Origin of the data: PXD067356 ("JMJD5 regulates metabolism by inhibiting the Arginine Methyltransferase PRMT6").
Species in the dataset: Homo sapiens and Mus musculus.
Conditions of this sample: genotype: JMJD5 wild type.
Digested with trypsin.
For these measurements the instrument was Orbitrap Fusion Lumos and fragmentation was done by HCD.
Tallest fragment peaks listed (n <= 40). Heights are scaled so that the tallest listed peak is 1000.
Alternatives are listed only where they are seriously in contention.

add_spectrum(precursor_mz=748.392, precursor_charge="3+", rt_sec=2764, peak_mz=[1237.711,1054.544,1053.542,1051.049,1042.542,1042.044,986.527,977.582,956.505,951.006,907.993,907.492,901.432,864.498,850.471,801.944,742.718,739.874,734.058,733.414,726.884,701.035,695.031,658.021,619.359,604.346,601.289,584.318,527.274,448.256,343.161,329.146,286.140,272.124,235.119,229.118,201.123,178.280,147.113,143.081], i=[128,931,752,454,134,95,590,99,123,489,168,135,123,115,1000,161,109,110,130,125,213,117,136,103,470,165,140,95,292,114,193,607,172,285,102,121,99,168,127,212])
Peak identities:
  147.113 y1
  448.256 y4
  1237.711 y10
  619.359 y10++
  733.414 y12++
  801.944 y13++
  850.471 y14++
  907.492 y15++
  951.006 y16++
  986.527 y17++
  658.021 y17+++
  1051.049 y18++
  701.035 y18+++
  143.081 b1
  272.124 b2
  343.161 b3
  1042.044 y18-H2O++
  1042.542 y18-NH3++
  742.718 parent-NH3+++
  201.123 internal VE-CO
  229.118 internal VE
  235.119 internal PH
  907.993 y15++ isotope
Proposed sequence: [Carbamyl]-VEASNPHVEPRFLYLGPFK (fairly high)
Modified residues: carbamylation on the N-terminus
Intensity explained: 56%
Bond coverage: 10 of 18
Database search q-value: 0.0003
Species: Mus musculus
Precursor neutral mass: 2242.154 Da